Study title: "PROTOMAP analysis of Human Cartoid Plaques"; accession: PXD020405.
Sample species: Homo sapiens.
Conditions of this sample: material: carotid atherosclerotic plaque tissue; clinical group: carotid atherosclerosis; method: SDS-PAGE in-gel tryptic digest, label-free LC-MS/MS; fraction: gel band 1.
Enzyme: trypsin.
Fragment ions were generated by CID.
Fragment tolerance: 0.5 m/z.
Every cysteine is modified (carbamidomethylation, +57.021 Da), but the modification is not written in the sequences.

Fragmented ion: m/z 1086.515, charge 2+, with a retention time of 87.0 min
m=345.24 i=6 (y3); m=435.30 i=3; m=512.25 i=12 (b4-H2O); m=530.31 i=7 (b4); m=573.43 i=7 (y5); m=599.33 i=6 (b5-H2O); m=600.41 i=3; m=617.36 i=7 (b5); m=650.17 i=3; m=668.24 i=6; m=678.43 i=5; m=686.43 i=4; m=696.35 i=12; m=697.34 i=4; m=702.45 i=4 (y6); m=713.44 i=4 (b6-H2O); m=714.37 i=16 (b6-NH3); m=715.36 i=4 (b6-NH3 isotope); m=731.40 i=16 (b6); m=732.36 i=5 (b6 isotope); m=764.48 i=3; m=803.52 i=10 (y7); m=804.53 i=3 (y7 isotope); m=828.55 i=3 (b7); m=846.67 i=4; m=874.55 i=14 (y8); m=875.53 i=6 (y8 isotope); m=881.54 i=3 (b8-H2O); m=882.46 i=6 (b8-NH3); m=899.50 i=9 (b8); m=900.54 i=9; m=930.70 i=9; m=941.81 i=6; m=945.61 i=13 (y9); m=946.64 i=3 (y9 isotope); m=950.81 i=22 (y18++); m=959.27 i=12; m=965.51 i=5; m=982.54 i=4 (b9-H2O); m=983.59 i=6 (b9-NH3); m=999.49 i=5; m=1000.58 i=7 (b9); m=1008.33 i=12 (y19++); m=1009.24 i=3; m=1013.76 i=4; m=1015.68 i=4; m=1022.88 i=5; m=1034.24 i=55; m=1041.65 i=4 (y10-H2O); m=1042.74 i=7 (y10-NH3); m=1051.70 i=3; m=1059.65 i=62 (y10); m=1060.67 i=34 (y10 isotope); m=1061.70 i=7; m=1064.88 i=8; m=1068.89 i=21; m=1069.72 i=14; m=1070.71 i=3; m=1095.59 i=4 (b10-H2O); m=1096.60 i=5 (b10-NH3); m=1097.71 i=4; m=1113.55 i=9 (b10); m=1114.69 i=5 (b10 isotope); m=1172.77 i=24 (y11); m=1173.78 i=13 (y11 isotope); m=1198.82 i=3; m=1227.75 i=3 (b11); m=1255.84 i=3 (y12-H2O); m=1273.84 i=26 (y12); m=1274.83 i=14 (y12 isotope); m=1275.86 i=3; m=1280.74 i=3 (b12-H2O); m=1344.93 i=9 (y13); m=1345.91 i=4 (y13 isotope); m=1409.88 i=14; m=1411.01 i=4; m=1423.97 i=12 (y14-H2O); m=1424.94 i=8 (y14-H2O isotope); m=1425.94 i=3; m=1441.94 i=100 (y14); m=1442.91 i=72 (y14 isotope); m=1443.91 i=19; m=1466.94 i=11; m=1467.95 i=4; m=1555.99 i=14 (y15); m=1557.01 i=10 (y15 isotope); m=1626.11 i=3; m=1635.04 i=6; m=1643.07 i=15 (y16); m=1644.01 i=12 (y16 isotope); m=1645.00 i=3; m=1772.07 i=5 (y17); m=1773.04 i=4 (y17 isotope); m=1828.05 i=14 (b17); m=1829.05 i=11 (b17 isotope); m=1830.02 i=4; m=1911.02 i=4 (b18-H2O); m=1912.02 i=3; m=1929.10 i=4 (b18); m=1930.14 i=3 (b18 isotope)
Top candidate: [Formyl]-EDKESNPATINAATELDTPK
Estimated confidence: good, 85%
Alternative assignments: none
PTMs: formylation on the N-terminus; Cleavages seen: 17 of 19; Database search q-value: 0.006; Source protein: Tenascin (TNC, P24821); Order taken from the database: L16-D17, P19-K20